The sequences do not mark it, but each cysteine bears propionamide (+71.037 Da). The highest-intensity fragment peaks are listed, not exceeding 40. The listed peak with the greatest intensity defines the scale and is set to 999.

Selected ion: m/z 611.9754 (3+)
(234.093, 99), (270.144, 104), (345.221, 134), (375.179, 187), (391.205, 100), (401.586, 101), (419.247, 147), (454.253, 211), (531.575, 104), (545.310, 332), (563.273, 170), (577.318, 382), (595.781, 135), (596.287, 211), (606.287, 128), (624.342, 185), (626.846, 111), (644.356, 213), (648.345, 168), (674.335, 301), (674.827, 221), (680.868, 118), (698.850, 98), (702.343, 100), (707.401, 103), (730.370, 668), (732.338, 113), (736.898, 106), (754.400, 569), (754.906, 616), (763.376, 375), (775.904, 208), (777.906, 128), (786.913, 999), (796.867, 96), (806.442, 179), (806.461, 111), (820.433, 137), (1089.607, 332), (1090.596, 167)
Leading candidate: SCILRPGGSEDASAMLR
Estimated probability: 0.90
Not ruled out: none in contention
Formula: C74H128N24O26S2
Calculated monoisotopic mass: 1832.8873 Da
Mass error: +9.3 ppm
Intensity explained: 39%
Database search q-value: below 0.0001
Peak identities:
ion	m/z
a2	234.093
b7-NH3^2+	391.205
y3	419.247
y5	577.318
y12^2+	595.781
precursor-NH3^3+	606.287
b5	644.356
y6	648.345
y14^2+	730.370
y7	763.376
y15-H2O^2+	777.906
y15^2+	786.913

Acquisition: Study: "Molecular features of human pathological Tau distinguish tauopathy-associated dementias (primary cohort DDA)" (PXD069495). Species of origin: Homo sapiens. Experimental condition: material: cerebral cortex; clinical group: Alzheimer disease; extract: sarkosyl-insoluble fraction. The protease here was trypsin. Spectra were acquired on timsTOF Pro.